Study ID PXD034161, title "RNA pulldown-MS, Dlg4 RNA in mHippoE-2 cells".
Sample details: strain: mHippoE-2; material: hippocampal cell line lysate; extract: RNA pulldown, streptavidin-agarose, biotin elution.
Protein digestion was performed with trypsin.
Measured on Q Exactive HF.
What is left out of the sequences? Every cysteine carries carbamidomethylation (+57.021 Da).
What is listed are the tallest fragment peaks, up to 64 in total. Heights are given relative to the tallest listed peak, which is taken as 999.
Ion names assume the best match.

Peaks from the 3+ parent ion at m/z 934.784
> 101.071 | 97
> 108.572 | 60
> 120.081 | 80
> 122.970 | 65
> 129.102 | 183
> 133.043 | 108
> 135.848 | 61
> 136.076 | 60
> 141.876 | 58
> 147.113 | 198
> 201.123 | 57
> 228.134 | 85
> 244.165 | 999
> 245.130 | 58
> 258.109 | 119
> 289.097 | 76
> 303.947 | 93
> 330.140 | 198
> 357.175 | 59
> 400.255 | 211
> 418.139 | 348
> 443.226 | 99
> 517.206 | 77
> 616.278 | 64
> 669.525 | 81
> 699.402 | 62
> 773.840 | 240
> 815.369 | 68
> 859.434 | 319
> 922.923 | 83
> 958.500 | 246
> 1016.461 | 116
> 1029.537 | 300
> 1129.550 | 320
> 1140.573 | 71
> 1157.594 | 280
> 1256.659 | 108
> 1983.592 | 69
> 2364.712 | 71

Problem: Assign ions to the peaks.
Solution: 244.165 -> y(2); 418.139 -> int(CQE); 1129.550 -> b(10); 859.434 -> y(8); 1029.537 -> y(10); 1157.594 -> y(11); 958.500 -> y(9); 773.840 -> b(13)++; 400.255 -> y(4); 147.113 -> y(1); 330.140 -> b(3); 129.102 -> y(1)-H2O; 258.109 -> int(QE); 1016.461 -> b(9); 133.043 -> C(cam) immonium; 1256.659 -> y(12); 443.226 -> b(4); 101.071 -> Q immonium; 228.134 -> int(VQ); 922.923 -> b(16)++; 517.206 -> int(CQEV); 289.097 -> int(CQ); 1140.573 -> y(11)-NH3; 699.402 -> y(7); 357.175 -> int(QLD)

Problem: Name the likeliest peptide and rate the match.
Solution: NSQLDKNSEICQEVQAVCDALGVPK
How sure: high

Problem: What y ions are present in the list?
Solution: y1, y2, y4, y7, y8, y9, y10, y11 and y12.

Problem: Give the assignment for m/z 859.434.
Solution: The annotation at m/z 859.434 is y(8), which stands for the last 8 residues (CDALGVPK), charge 1+.

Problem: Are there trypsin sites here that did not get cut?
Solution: Number missed: 1, directly after K6.

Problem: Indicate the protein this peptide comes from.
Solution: Protein FAM98B (Fam98b, Q80VD1), residues 137 to 161.